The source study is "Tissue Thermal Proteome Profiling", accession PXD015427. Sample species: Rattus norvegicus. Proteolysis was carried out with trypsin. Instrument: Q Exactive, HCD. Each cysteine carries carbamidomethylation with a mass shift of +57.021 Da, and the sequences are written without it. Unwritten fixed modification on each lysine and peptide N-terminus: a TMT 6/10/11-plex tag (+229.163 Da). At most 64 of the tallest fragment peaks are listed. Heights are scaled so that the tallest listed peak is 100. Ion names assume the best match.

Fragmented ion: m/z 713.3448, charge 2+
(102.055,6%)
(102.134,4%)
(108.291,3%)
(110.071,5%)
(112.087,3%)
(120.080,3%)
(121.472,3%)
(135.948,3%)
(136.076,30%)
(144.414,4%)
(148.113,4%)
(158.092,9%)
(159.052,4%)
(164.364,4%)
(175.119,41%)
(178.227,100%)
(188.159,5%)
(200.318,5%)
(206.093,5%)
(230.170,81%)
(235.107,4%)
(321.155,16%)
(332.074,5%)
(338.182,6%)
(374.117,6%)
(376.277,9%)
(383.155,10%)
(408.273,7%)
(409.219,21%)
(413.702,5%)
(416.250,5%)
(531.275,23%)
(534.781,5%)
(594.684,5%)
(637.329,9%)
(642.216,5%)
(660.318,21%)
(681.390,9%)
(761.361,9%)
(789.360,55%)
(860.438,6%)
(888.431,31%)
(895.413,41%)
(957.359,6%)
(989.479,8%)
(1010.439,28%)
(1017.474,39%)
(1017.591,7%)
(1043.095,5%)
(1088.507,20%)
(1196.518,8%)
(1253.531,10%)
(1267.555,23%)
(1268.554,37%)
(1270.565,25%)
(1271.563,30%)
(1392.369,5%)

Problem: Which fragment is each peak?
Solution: 175.119 (y1+ +R); 338.182 (y2+ +Y); 409.219 (y3+ +A); 637.329 (y5+ +VE); 895.413 (y7+ +EE); 1010.439 (y8+ +N[Deamidated]); 416.250 (b1+ +W); 531.275 (b2+ +N[Deamidated]); 660.318 (b3+ +E); 789.360 (b4+ +E); 888.431 (b5+ +V); 1017.474 (b6+ +E); 1088.507 (b7+ +A); 158.092 (y1-NH3+); 321.155 (y2-NH3+); 761.361 (a4+); 860.438 (a5+); 989.479 (a6+); 235.107 (int. AY); 374.117 (int. N[Deamidated]EE); 102.055 (imm E); 112.087 (imm R-NH3); 136.076 (imm Y); 230.170 (intact tag)

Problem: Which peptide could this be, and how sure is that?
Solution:
  WN[Deamidated]EEVEAYR: near certain